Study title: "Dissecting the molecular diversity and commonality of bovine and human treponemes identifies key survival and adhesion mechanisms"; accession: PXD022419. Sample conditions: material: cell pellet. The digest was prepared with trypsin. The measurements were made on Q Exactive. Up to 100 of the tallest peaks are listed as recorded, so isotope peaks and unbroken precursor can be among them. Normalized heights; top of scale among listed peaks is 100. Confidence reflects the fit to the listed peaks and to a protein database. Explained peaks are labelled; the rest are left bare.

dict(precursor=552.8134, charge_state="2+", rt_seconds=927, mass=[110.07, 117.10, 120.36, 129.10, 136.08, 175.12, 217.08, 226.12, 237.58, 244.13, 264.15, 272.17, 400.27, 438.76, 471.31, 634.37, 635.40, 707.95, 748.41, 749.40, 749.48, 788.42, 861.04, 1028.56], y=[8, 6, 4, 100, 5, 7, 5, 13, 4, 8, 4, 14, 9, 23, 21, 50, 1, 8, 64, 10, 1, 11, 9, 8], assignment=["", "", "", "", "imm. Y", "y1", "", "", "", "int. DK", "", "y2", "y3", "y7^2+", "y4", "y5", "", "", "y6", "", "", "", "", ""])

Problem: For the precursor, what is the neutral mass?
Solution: Applying (m/z − 1.00728) × 2 yields 1103.612 Da.

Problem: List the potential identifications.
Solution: {"LDKNYAKPR": 0.99}

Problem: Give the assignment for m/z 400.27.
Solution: The peak at m/z 400.27 belongs to y3, i.e. the last 3 residues (KPR), charge 1+.

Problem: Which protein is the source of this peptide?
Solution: Tetratricopeptide repeat protein (Modular protein) (TPHV1_40136, A0A0B7GVW0, Treponema phagedenis), residues 847 to 855; the same sequence is also encoded elsewhere (other genes: 1).